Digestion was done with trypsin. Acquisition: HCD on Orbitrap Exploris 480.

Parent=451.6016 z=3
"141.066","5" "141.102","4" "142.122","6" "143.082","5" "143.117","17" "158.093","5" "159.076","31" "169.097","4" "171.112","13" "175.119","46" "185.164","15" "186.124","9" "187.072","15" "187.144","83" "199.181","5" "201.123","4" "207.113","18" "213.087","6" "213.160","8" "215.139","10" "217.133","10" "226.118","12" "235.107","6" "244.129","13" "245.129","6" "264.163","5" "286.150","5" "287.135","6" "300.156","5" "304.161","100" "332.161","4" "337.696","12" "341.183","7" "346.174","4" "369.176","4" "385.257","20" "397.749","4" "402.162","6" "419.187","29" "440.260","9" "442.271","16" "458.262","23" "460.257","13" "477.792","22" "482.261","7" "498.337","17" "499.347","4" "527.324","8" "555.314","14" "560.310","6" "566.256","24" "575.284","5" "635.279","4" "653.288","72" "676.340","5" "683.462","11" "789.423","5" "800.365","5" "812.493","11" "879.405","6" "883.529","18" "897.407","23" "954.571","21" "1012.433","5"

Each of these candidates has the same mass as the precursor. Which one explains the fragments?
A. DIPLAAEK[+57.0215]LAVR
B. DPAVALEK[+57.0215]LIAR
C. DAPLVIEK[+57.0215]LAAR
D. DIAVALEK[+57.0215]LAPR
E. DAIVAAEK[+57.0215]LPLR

DAIVAAEK[+57.0215]LPLR (E). A count of matched b and y ions gives 1 for A, 2 for B, 2 for C, 7 for D and 12 for E.

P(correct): 90%
Matched peaks:
ion	m/z
y1-NH3	158.093
a2	159.076
y1	175.119
b2	187.072
b3	300.156
y3	385.257
y6-H2O^2	397.749
y7^2	442.271
y8^2	477.792
y4	498.337
y9^2	527.324
y5	683.462
y6	812.493
y7	883.529
y8	954.571